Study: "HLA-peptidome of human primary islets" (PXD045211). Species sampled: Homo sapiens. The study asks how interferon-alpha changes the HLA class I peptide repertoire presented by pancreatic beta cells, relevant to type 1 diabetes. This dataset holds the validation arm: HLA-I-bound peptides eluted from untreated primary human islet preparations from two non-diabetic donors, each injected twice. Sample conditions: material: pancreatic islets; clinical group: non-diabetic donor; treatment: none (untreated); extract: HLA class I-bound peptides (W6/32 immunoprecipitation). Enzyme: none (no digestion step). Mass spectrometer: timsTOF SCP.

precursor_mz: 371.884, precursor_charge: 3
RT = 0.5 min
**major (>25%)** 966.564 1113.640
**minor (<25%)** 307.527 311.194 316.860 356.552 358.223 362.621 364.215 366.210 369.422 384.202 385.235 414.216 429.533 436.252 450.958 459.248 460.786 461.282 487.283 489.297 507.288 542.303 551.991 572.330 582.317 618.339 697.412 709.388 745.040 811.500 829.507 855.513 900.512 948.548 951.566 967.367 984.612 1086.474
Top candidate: GRAEKIRHF 0.99
Modified residues: none | Cleavages seen: 6 of 8 | Source protein: DNA ligase 4 (LIG4, P49917) | Protein's organism: Homo sapiens | Order taken from the database: G1-R2, A3-E4
Fragment matches: 366.210 -> precursor-NH3+++, 414.216 -> b4, 459.248 -> y3, 542.303 -> b5, 572.330 -> y4, 811.500 -> b7, 900.512 -> y7, 948.548 -> b8, 1113.640 -> precursor